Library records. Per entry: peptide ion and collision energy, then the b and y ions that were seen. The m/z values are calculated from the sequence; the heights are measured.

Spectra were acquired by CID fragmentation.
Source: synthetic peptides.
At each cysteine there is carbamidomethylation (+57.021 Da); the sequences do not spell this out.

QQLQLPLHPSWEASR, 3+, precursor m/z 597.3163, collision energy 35
167.098/0.1 y3(2+)
175.119/0.7 y1
257.124/1.2 b2
262.151/0.4 y2
333.188/2.3 y3
368.175/0.3 y6(2+)
370.208/4.2 b3
416.701/13.9 y7(2+)
462.231/2.6 y4
485.230/16.4 y8(2+)
498.267/1.4 b4
528.303/1.4 b9(2+)
541.773/2.6 y9(2+)
571.819/2.7 b10(2+)
590.299/100.0 y10(2+)
611.351/1.0 b5
646.841/36.4 y11(2+)
708.404/0.5 b6
710.870/24.1 y12(2+)
729.380/0.3 b12(2+)
735.342/4.4 y6
767.412/23.9 y13(2+)
808.415/1.6 b14(2+)
821.488/2.2 b7
831.442/0.9 y14(2+)
832.395/38.9 y7
958.547/0.4 b8
969.454/1.0 y8
1055.600/0.1 b9
1082.538/0.1 y9
1179.591/0.4 y10

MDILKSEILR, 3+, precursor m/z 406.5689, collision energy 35
144.605/0.1 y2(2+)
175.119/12.9 y1
201.147/38.4 y3(2+)
247.075/100.0 b2
265.668/0.9 y4(2+)
288.203/20.5 y2
301.173/1.9 b5(2+)
309.184/12.5 y5(2+)
344.689/1.7 b6(2+)
360.159/23.2 b3
401.287/9.2 y3
409.210/1.6 b7(2+)
465.752/0.8 b8(2+)
473.243/8.1 b4
486.316/11.1 y8(2+)
522.294/0.6 b9(2+)
530.330/7.0 y4
601.338/4.8 b5
617.362/29.7 y5
688.370/0.5 b6
745.457/9.3 y6
817.412/2.2 b7
858.541/1.7 y7
930.496/0.3 b8

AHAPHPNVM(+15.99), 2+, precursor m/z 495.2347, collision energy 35
166.053/11.6 y1
189.100/0.1 b4(2+)
209.103/76.3 b2
257.630/0.2 b5(2+)
265.122/11.5 y2
280.140/56.2 b3
306.156/3.9 b6(2+)
307.142/0.2 y5(2+)
363.178/13.4 b7(2+)
377.193/2.4 b4
379.165/2.5 y3
391.187/1.3 y7(2+)
412.712/32.6 b8(2+)
459.716/34.4 y8(2+)
476.217/100.0 y4
514.252/64.5 b5
611.305/2.3 b6
613.276/8.6 y5
710.329/63.0 y6
725.348/11.6 b7
781.366/95.7 y7
824.416/17.0 b8
918.425/0.1 y8